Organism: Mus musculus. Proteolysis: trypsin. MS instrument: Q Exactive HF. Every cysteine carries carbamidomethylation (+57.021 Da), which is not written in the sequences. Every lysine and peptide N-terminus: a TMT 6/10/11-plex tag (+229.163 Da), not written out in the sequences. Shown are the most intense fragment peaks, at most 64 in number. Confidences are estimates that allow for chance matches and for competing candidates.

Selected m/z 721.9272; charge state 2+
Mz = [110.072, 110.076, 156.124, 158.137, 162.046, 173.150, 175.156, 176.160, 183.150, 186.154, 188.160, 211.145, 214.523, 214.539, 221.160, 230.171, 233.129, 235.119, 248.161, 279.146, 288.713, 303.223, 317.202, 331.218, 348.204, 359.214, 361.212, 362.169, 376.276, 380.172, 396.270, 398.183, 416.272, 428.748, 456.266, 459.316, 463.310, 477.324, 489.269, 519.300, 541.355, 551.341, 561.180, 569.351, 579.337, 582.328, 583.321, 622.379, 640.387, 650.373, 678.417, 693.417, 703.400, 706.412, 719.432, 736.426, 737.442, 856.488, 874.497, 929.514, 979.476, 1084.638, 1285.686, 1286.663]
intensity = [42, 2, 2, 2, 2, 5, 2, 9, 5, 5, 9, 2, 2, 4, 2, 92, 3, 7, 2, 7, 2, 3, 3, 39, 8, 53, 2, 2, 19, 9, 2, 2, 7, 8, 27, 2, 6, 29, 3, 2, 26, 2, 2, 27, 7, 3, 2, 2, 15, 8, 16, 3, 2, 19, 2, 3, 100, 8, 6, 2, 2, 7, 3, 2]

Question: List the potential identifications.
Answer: EPIHPYTK (secure, 99%)

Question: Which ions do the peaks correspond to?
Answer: 110.072 [immonium H], 183.150 [internal PI-CO], 211.145 [internal PI], 230.171 [cleaved tag], 235.119 [internal HP], 331.218 [a1], 348.204 [internal PIH], 359.214 [b1], 362.169 [internal PYT], 376.276 [y1], 398.183 [internal HPY], 428.748 [y5-H2O²⁺], 456.266 [b2], 459.316 [y2-H2O], 477.324 [y2], 541.355 [a3], 551.341 [b3-H2O], 569.351 [b3], 622.379 [y3-H2O], 640.387 [y3], 678.417 [a4], 706.412 [b4], 719.432 [y4-H2O], 737.442 [y4], 856.488 [y5-H2O], 874.497 [y5], 1084.638 [y7]